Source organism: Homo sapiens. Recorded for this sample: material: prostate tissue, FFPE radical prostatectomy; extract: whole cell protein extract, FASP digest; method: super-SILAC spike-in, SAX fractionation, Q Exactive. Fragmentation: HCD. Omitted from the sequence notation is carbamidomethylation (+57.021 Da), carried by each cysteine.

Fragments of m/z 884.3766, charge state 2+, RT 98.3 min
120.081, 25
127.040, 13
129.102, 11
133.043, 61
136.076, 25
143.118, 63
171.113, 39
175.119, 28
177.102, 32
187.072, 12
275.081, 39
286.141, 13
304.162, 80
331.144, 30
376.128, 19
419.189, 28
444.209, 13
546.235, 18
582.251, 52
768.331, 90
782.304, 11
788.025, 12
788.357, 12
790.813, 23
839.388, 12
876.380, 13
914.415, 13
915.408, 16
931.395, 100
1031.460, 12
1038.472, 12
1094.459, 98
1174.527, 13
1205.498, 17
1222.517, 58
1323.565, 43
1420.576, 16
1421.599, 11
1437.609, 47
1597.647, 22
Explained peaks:
* 175.12 = y1
* 304.16 = y2
* 419.19 = y3
* 582.25 = y4
* 768.33 = y5
* 931.40 = y6
* 1094.46 = y7
* 1222.52 = y8
* 1323.57 = y9
* 1437.61 = y10
* 1597.65 = y11
* 171.11 = b2
* 331.14 = b3
* 546.24 = b5
* 1205.50 = y8-NH3
* 1420.58 = y10-NH3
* 790.81 = y11-NH3++
* 143.12 = a2
* 275.08 = int CN
* 376.13 = int CNT
* 133.04 = imm C(cam)
* 136.08 = imm Y
Likeliest peptide: AVCNTQYYWYDER (firm)
Chemical formula: C79H106N20O25S; Error: +1.6 ppm; Explained intensity: 79%; Backbone bonds with an ion: 11 of 12; Protein: MOB kinase activator 2 (MOB2, Q70IA6); Stretches of unproven order: A1-V2